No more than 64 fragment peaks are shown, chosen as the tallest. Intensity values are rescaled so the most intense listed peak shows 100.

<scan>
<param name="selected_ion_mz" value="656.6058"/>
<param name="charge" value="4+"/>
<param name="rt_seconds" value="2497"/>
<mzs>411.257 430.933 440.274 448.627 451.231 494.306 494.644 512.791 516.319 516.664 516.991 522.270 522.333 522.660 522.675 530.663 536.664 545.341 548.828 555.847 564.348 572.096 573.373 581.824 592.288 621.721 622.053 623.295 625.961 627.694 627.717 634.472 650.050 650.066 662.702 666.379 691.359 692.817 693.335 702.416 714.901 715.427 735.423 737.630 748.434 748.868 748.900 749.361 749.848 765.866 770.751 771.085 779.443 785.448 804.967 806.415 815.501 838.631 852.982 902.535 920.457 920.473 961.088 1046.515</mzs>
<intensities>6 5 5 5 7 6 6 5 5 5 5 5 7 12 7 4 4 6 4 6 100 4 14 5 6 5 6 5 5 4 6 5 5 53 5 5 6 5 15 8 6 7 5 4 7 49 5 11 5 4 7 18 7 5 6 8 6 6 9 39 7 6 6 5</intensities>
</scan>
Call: (ac)-TAVHAGNINFKWDPKSLEIRTLA 0.99
Calculated mass: 2622.3918 Da
Backbone bonds with an ion: 13 of 22
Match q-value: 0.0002
Protein: Catenin alpha-1 (Ctnna1, P26231)
Taxon: Mus musculus
Neutral mass: 2622.394 Da
Order not fixed by the main ion series: T1-V3, G6-N7, F10-K11, P14-K15, I19-A23
Annotation: 451.231 [b4] | 522.270 [b5] | 564.348 [y10^2+] | 573.373 [y5] | 691.359 [b12^2+] | 693.335 [b7] | 702.416 [y6] | 714.901 [y12^2+] | 748.868 [b13^2+] | 770.751 [y20^3+] | 771.085 [y20^3+ isotope] | 806.415 [b8] | 815.501 [y7] | 902.535 [y8] | 920.457 [b9]

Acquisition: Sample organism: Mus musculus. The study builds a DIA-MS peptidomics workflow for mouse plasma, using organ-derived peptides to make empirical spectral libraries. Peptide extracts from plasma and eleven organs were acquired by DDA and DIA, used to build libraries, and then applied to plasma DIA data. Sample details: material: liver; extract: endogenous peptide extract. The peptides were analyzed without enzymatic digestion. The experiment used timsTOF HT as its mass spectrometer.